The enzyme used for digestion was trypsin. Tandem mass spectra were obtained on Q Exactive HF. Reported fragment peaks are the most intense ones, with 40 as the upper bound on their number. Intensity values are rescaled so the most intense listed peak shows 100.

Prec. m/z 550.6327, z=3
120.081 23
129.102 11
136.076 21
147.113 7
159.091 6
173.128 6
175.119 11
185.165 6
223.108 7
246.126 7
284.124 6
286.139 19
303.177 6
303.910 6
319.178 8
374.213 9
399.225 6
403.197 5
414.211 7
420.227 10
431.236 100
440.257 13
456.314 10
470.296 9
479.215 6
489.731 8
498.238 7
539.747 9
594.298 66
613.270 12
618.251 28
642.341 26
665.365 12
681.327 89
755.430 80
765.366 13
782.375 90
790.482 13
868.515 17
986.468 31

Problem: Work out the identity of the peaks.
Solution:
136.076: Y immonium
175.119: y1
286.139: b3
303.177: y3
374.213: y4
399.225: b4
414.211: y5-NH3
431.236: y5
470.296: LLKD internal
594.298: y6
642.341: b6
681.327: y7
755.430: b7
782.375: y8
868.515: b8

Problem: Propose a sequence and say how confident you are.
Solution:
#1 DGLLKDLITSYGAGAR (prob. 99%)

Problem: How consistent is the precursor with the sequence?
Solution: The mass error is -1.3 ppm, as the calculated m/z is 550.6334.